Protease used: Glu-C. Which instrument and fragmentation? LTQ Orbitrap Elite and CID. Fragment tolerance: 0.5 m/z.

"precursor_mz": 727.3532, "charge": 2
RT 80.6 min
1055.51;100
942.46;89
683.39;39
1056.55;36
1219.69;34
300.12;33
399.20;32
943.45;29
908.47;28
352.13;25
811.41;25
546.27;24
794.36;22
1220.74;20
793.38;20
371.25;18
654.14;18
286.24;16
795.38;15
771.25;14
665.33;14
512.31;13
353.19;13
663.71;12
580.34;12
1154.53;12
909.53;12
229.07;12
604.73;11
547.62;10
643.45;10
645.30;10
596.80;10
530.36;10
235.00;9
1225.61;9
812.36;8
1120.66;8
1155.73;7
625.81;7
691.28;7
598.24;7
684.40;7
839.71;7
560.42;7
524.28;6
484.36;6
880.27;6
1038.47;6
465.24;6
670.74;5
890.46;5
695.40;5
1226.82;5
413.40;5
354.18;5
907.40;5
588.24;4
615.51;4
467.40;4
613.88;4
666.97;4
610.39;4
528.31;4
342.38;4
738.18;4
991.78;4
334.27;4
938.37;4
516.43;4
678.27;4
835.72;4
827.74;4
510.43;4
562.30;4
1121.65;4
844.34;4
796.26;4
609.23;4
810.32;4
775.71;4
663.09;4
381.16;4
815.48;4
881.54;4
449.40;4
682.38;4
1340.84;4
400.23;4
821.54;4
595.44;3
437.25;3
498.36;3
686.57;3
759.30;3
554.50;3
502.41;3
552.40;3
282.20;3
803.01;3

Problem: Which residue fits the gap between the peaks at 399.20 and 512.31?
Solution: Observed difference: 113.11. Matching residue: leucine or isoleucine (L/I). Residue mass: 113.08.

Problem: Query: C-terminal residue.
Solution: That is glutamate (E).

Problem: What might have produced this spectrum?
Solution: IDAVLMQHPDVSE
Assignment confidence: firm, 99%

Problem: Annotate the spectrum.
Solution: 235.00 -> y2, 334.27 -> y3, 546.27 -> y5, 683.39 -> y6, 811.41 -> y7, 942.46 -> y8, 1055.51 -> y9, 1154.53 -> y10, 1225.61 -> y11, 229.07 -> b2, 300.12 -> b3, 399.20 -> b4, 512.31 -> b5, 643.45 -> b6, 908.47 -> b8, 1120.66 -> b10, 1219.69 -> b11, 665.33 -> y6-18, 793.38 -> y7-18, 794.36 -> y7-17, 1038.47 -> y9-17, 282.20 -> b3-18, 381.16 -> b4-18, 890.46 -> b8-18, 371.25 -> a4, 484.36 -> a5, 400.23 -> b4 isotope, 684.40 -> y6 isotope, 812.36 -> y7 isotope, 909.53 -> b8 isotope, 943.45 -> y8 isotope, 1056.55 -> y9 isotope, 1121.65 -> b10 isotope, 1220.74 -> b11 isotope

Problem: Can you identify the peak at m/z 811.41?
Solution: The peak at m/z 811.41 belongs to y7, i.e. the last 7 residues (QHPDVSE), charge 1+.